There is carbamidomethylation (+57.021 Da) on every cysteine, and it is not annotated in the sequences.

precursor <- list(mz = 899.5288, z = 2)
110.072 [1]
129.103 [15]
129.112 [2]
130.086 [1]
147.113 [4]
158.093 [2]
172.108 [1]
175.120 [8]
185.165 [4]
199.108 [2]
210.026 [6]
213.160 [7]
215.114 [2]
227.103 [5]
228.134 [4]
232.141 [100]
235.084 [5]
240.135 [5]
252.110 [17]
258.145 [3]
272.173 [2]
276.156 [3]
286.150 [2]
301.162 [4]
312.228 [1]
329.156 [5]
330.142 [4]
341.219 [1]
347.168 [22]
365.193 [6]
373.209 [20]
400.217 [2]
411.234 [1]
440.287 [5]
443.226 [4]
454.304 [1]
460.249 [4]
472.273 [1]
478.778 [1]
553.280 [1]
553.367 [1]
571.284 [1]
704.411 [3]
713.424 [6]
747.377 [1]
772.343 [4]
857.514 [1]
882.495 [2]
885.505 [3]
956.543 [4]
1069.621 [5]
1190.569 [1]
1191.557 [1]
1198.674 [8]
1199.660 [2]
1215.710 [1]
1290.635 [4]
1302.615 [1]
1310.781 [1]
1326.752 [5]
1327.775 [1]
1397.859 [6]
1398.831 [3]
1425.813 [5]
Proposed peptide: RVISSTGAIALEKVPEK (confident)
Elemental formula: C79H140N22O25; Calculated mass: 1797.0360 Da; Precursor error: +3.9 ppm; Intensity explained: 24%; Cleavages seen: 8 of 16; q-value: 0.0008; From protein: Dihydrolipoyl dehydrogenase (NCU02407, Q7S477); Protein's organism: Neurospora crassa; Neutral mass: 1797.043 Da
Fragment assignments:
  129.103 y1-H2O
  129.112 a1
  130.086 y1-NH3
  147.113 y1
  258.145 y2-H2O
  276.156 y2
  373.209 y3
  472.273 y4
  478.778 b10++
  704.411 b14-H2O++
  713.424 b14++
  857.514 a9
  885.505 b9
  956.543 b10
  1069.621 b11
  1198.674 b12
  1326.752 b13

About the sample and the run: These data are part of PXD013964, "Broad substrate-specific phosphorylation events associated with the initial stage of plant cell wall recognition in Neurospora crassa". Source species: Neurospora crassa. The digest was prepared with trypsin. The instrument in this experiment was Q Exactive.